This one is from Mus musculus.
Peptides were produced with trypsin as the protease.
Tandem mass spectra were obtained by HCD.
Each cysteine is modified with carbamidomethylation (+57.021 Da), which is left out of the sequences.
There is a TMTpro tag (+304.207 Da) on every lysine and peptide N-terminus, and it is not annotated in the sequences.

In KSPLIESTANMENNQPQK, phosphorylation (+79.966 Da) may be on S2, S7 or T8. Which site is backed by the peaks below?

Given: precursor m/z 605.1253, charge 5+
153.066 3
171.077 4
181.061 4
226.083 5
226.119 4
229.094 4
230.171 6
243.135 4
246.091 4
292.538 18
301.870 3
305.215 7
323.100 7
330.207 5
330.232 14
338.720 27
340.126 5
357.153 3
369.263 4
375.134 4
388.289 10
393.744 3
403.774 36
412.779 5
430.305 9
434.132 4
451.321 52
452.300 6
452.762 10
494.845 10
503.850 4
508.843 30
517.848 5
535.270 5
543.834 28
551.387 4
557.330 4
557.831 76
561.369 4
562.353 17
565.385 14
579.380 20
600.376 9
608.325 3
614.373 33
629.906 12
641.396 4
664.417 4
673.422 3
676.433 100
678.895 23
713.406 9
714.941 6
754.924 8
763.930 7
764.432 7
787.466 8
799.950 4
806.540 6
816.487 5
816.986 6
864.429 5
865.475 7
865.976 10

The modification lies on S2, hence KS(+79.97)PLIESTANMENNQPQK. ion(s): b4²⁺ at 557.831, b5²⁺ at 614.373 and b6²⁺ at 678.895 | fits: S2 | does not fit: S7. For b4²⁺ at 557.831, b5²⁺ at 614.373 and b6²⁺ at 678.895, S2 gives a match and placement on T8 gives none.

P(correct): 99%
Peak annotations:
451.321: y1
579.380: y2
676.433: y3
338.720: y3²⁺
369.263: b1²⁺
452.762: b2²⁺
557.831: b4²⁺
614.373: b5²⁺
678.895: b6²⁺
865.475: b10²⁺
561.369: y2-H2O
562.353: y2-NH3
330.207: y3-NH3²⁺
787.466: y4-NH3
806.540: b2-H3PO4
403.774: b2-H3PO4²⁺
452.300: b3-H3PO4²⁺
508.843: b4-H3PO4²⁺
565.385: b5-H3PO4²⁺
629.906: b6-H3PO4²⁺
673.422: b7-H3PO4²⁺
713.406: b7-H2O²⁺
763.930: b8-H2O²⁺
816.487: b10-H3PO4²⁺
226.119: int. QP
229.094: int. NN
243.135: int. IE
246.091: int. NM
357.153: int. NNQ
375.134: int. NME
305.215: whole tag
764.432: b8-H2O²⁺ M+1
816.986: b10-H3PO4²⁺ M+1
865.976: b10²⁺ M+1